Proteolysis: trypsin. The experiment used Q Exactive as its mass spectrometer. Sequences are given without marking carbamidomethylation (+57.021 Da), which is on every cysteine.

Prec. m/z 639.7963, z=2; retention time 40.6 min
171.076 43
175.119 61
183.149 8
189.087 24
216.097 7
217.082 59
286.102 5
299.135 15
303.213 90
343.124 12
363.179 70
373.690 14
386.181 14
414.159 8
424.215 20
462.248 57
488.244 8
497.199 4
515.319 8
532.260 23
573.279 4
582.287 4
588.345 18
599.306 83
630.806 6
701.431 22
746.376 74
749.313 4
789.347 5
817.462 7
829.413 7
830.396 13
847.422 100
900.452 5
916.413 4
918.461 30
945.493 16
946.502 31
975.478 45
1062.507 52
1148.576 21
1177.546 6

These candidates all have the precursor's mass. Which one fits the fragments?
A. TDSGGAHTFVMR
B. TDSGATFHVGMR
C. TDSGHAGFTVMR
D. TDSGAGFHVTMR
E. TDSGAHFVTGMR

Pick B, TDSGATFHVGMR.

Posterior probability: 0.99
Ion assignments:
- y1, 175.119
- a2, 189.087
- int(SGA), 216.097
- b2, 217.082
- b3-H2O, 286.102
- b4-H2O, 343.124
- y3, 363.179
- y6^2, 373.690
- int(TFH), 386.181
- b5-H2O, 414.159
- y7^2, 424.215
- y4, 462.248
- y9^2, 488.244
- y5-NH3, 582.287
- y5, 599.306
- y6, 746.376
- y7-H2O, 829.413
- y7-NH3, 830.396
- y7, 847.422
- y8-H2O, 900.452
- b9, 916.413
- y8, 918.461
- y9, 975.478
- y10, 1062.507
- y11, 1177.546